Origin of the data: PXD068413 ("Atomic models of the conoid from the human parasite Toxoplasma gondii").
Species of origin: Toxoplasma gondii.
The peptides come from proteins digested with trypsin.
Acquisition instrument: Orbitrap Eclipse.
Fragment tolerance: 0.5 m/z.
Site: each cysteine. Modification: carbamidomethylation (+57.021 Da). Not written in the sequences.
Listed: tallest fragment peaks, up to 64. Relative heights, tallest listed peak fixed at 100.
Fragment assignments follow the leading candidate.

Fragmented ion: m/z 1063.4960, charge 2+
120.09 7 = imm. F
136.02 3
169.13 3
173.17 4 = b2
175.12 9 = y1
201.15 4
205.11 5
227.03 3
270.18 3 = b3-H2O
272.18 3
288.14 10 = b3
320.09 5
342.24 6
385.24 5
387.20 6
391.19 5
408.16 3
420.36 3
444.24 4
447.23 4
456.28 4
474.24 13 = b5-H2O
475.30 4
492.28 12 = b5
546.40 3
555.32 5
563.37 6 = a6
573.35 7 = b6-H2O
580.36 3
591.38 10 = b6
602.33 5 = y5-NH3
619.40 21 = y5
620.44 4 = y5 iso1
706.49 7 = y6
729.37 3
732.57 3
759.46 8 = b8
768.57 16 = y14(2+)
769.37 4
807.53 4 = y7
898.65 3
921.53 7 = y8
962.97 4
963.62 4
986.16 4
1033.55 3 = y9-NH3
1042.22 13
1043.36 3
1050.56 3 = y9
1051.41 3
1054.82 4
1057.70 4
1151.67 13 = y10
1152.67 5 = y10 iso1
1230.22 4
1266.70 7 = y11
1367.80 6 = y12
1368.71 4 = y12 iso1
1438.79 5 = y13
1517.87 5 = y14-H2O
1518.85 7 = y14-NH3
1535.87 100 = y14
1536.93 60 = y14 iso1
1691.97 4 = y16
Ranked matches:
  TADFGVPATDTENTSPLSFR | 90%
Modifications: none | Chemical formula: C92H140N24O34 | Monoisotopic mass: 2124.9964 Da | Precursor mass error: -8.9 ppm | Backbone bonds with an ion: 15 of 19 | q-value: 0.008 | From protein: Uncharacterized protein (TGME49_247050, S8EV82) | Position in protein: 1039-1058 | Organism: Toxoplasma gondii | Measured neutral mass: 2124.977 Da